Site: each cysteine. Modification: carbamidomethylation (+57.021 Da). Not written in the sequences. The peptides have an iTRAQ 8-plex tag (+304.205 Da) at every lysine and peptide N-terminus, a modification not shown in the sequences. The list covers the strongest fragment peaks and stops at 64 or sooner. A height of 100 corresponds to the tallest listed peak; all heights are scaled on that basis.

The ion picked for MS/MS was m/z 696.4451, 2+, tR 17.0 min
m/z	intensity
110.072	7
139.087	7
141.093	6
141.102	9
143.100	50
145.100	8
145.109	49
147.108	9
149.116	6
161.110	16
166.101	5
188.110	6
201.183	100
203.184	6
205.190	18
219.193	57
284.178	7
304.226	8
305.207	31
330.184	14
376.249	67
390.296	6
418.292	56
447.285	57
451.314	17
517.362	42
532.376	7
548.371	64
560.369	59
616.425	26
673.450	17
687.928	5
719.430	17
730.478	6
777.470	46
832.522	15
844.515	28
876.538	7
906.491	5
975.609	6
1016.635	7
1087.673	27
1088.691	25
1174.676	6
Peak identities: 376.249 is b1; 548.371 is y2; 560.369 is b3; 447.285 is b2; 844.515 is b6; 673.450 is b4; 451.314 is y1; 719.430 is y4; 832.522 is y5; 532.376 is a3; 1016.635 is y7; 730.478 is b5; 687.928 is prec-NH3++
Proposed peptide: AAIIGNPK (confidence 0.99)
Modified residues: only the fixed ones
Theoretical neutral mass: 1390.8758 Da
Precursor error: -0.1 ppm
Bonds covered: 7 of 7
Protein match: Beta globin (Q8JH87)
Residues: 52-59
Order taken from the database: none

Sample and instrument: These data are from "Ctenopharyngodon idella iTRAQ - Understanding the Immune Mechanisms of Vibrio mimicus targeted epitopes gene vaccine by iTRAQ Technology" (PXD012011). The specimen is from Ctenopharyngodon idella. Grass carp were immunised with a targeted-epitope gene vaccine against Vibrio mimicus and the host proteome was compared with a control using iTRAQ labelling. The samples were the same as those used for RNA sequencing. Enzymatic digestion was performed using trypsin. MS instrument: Q Exactive.